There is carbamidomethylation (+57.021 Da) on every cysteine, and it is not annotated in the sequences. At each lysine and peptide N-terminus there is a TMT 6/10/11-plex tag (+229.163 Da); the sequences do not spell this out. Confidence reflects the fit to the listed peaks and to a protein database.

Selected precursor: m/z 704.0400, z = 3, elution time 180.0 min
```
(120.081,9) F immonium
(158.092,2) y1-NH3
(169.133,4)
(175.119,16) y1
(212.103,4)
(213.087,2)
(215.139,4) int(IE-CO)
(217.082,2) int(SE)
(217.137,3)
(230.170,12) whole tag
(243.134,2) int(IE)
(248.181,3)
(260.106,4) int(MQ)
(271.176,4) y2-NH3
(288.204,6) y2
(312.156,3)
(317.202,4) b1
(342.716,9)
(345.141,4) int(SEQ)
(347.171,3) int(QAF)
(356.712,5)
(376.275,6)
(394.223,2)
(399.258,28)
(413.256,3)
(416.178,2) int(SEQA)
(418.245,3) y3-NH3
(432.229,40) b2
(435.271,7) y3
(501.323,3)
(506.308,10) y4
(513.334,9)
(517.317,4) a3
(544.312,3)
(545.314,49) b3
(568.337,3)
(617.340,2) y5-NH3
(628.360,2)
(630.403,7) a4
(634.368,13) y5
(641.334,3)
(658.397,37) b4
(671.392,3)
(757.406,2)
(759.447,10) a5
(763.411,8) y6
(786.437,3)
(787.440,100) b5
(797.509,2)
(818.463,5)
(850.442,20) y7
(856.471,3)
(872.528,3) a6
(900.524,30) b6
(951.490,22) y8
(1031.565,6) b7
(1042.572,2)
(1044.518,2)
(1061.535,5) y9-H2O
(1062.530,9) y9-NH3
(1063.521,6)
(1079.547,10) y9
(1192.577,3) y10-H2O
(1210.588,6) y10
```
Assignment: SDLIELMQTSEQAFLR
Confidence: very strong
Modifications: only the fixed ones
Molecular formula: C89[13C]4H153N22[15N]O30S
Calculated mass: 2109.0979 Da
Backbone bonds with an ion: 15 of 15
Protein match: Unconventional myosin-If (MYO1F, O00160)
Order not fixed by the main ion series: none

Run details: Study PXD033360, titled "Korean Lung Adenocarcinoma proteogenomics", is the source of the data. The material is from Homo sapiens. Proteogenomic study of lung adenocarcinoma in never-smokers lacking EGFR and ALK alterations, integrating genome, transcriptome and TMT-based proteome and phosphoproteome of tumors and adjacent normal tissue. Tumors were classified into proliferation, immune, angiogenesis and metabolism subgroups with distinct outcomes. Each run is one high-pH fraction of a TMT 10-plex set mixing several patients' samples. The proteins had been digested by trypsin. Fragmentation by HCD; spectra measured on Q Exactive.